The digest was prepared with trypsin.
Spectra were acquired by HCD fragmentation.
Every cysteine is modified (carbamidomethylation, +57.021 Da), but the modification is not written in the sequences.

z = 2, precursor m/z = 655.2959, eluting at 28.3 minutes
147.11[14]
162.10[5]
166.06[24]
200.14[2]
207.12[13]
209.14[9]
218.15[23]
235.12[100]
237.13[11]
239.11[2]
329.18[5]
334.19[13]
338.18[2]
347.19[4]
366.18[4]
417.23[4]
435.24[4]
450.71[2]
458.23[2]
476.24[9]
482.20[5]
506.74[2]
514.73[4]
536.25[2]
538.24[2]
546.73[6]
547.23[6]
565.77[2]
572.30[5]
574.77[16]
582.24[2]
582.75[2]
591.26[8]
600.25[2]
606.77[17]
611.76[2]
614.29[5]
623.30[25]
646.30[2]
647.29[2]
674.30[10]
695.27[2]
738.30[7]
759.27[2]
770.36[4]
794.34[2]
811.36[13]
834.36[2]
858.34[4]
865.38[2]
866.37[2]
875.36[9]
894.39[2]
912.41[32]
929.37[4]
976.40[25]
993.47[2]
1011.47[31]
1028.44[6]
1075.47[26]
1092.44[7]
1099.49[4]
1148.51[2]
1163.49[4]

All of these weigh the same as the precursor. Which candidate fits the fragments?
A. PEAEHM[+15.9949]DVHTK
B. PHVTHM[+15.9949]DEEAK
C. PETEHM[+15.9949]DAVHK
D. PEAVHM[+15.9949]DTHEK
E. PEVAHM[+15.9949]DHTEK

PHVTHM[+15.9949]DEEAK, labeled B. A count of matched b and y ions gives 4 for A, 21 for B, 4 for C, 4 for D and 4 for E.

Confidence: very high, 99%
Fragment matches: 147.11 is y1, 218.15 is y2, 347.19 is y3, 476.24 is y4, 591.26 is y5, 738.30 is y6, 875.36 is y7, 976.40 is y8, 1075.47 is y9, 538.24 is y9²⁺, 606.77 is y10²⁺, 235.12 is b2, 334.19 is b3, 435.24 is b4, 572.30 is b5, 834.36 is b7, 482.20 is b8²⁺, 1092.44 is b9, 546.73 is b9²⁺, 1163.49 is b10, 582.24 is b10²⁺, 200.14 is y2-H2O, 329.18 is y3-H2O, 458.23 is y4-H2O, 674.30 is y6-CH4SO, 811.36 is y7-CH4SO, 858.34 is y7-NH3, 912.41 is y8-CH4SO, 1011.47 is y9-CH4SO, 574.77 is y10-CH4SO²⁺, 417.23 is b4-H2O, 770.36 is b7-CH4SO, 1028.44 is b9-CH4SO, 207.12 is a2, 623.30 is precursor-CH4SO²⁺, 209.14 is int HV-CO, 237.13 is int HV, 239.11 is int TH, 338.18 is int HVT, 547.23 is b9²⁺+i, 582.75 is b10²⁺+i